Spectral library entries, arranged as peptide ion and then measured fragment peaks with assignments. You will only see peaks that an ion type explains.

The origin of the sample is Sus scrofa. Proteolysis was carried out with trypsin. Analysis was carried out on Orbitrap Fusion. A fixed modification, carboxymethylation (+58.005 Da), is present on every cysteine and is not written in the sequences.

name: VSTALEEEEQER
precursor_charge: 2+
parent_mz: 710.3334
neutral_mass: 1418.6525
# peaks
picco 145.0967: 0.11 = TA-CO internal
picco 159.1127: 0.05 = a2
picco 173.0909: 0.06 = TA internal
picco 175.1185: 0.19 = y1
picco 187.1071: 0.07 = b2
picco 242.1134: 0.15 = STA-H2O internal
picco 260.1240: 0.05 = STA internal
picco 270.1448: 0.24 = b3-H2O
picco 304.1613: 0.05 = y2
picco 341.1812: 0.19 = b4-H2O
picco 359.1938: 0.10 = b4
picco 373.2089: 0.11 = STAL internal
picco 432.2225: 0.10 = y3
picco 444.2802: 0.06 = a5
picco 472.2758: 0.08 = b5
picco 561.2626: 0.20 = y4
picco 608.2769: 0.24 = y10-H2O(2+)
picco 690.3058: 0.24 = y5
picco 801.3412: 0.07 = y6-H2O
picco 819.3472: 0.56 = y6
picco 930.3828: 0.16 = y7-H2O
picco 948.3918: 1.00 = y7
picco 1061.4707: 0.70 = y8
picco 1132.5104: 0.31 = y9
picco 1233.5559: 0.17 = y10
picco 1320.6049: 0.06 = y11
ID confidence: firm